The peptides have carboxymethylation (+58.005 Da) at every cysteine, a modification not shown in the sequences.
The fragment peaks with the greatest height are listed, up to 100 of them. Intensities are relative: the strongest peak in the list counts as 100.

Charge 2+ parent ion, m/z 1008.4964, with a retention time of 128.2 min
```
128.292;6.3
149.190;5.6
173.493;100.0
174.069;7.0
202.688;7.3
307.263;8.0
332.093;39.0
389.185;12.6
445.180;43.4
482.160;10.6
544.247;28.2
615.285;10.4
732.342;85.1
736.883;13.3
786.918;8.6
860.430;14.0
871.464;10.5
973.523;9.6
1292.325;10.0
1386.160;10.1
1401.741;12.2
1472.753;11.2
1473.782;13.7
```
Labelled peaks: 732.342 y6 | 860.430 y7 | 973.523 y8 | 1401.741 y12 | 1472.753 y13 | 736.883 y13^2+ | 871.464 y16^2+ | 332.093 b3 | 445.180 b4 | 544.247 b5 | 615.285 b6
Match: [+42.0106]-ACGLVASNLNLKPGECLR
Chance of being right: 90%
Chemical formula: C84H142N24O29S2 | Calculated mass: 2014.9816 Da | Precursor mass error: -1.7 ppm | Intensity explained: 58% | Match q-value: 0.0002 | Species: Homo sapiens | Precursor neutral mass: 2014.978 Da

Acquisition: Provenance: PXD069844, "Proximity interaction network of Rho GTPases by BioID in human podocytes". The biological source of the sample is Homo sapiens. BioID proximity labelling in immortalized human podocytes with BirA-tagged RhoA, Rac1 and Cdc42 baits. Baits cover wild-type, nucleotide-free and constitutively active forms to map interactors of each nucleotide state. The peptides come from proteins digested with trypsin. Run on Orbitrap Fusion.